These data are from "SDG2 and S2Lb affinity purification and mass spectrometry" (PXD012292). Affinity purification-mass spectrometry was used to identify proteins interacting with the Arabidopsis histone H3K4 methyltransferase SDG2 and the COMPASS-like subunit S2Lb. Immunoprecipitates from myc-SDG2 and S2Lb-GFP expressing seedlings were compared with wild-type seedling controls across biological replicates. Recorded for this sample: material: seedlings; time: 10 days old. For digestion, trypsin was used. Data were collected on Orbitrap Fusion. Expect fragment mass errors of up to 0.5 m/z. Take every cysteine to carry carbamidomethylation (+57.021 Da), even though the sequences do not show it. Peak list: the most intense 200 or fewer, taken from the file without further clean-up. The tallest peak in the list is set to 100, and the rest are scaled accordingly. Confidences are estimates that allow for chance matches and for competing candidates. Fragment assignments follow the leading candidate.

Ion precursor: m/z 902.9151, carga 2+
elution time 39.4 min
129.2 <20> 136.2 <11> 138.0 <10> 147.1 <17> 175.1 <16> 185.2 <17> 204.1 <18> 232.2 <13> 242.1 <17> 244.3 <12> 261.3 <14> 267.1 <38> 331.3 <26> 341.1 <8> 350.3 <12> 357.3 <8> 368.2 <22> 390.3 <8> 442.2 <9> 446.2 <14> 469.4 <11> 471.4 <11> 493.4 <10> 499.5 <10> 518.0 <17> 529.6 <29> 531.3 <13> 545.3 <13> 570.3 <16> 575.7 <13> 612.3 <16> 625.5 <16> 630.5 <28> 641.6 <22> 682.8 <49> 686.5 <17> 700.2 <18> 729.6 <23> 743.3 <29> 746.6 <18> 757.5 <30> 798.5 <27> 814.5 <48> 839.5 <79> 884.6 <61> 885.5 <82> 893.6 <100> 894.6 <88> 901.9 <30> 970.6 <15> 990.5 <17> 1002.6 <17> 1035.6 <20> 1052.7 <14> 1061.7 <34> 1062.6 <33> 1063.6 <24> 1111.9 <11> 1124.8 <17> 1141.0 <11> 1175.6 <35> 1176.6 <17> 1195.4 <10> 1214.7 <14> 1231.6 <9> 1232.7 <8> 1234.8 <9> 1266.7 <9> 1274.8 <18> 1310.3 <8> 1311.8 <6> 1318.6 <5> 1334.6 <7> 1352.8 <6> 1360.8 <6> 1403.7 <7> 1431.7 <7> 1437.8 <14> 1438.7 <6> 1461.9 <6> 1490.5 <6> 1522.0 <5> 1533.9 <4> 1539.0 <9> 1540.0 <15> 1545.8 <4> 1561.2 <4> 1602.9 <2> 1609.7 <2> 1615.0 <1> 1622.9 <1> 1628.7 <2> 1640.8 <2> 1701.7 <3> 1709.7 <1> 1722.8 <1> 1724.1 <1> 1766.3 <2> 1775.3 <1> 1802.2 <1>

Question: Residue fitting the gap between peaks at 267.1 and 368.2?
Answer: The two peaks differ by 101.1; this matches threonine (T), residue mass 101.0.

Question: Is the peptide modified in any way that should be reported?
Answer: No, none.

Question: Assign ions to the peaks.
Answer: 147.1 y1, 261.3 y2, 390.3 y3, 1175.6 y10, 1274.8 y11, 1437.8 y12, 1539.0 y13, 267.1 b2, 368.2 b3, 531.3 b4, 630.5 b5, 743.3 b6, 129.2 y1-H2O, 244.3 y2-NH3, 1522.0 y13-NH3, 350.3 b3-H2O, 612.3 b5-H2O, 1640.8 b14-H2O, 893.6 parent-H2O(2+), 136.2 immonium Y, 1176.6 y10 iso1, 1438.7 y12 iso1

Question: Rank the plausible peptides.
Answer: {"EHTYVIGLEDEEENK": 0.98}

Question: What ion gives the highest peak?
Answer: You are looking at parent-H2O(2+) at m/z 893.6, which corresponds to the whole peptide after loss of water.

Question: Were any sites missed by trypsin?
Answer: None.